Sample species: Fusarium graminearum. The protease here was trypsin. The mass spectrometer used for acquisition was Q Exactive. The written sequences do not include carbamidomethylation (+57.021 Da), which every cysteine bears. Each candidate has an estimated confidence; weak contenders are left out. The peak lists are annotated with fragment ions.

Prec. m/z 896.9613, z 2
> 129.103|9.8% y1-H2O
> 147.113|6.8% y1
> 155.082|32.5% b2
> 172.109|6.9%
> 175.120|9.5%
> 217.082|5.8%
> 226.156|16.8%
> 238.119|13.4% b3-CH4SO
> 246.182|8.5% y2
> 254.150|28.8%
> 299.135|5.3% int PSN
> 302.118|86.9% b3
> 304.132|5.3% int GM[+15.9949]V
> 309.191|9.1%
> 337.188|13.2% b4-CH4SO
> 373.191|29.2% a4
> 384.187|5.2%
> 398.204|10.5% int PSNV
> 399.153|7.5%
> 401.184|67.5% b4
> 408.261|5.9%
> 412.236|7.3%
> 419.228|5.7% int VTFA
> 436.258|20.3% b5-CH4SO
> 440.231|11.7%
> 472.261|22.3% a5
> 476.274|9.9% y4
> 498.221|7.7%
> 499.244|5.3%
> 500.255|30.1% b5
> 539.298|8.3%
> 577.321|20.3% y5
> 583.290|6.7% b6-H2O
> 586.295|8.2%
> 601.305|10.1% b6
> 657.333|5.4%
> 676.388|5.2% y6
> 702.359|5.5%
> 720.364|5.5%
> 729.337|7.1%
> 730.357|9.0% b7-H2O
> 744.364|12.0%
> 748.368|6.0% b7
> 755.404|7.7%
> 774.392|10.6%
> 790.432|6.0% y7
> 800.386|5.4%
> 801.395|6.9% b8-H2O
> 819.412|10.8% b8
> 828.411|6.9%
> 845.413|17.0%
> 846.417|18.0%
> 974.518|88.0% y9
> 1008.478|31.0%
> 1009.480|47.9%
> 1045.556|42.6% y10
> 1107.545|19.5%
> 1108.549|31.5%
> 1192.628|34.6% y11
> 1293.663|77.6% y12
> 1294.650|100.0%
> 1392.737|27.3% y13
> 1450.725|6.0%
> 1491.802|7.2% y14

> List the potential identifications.
PGM[+15.9949]VVTFAPSNVTTEVK
Posterior probability: 95%
Other contenders: none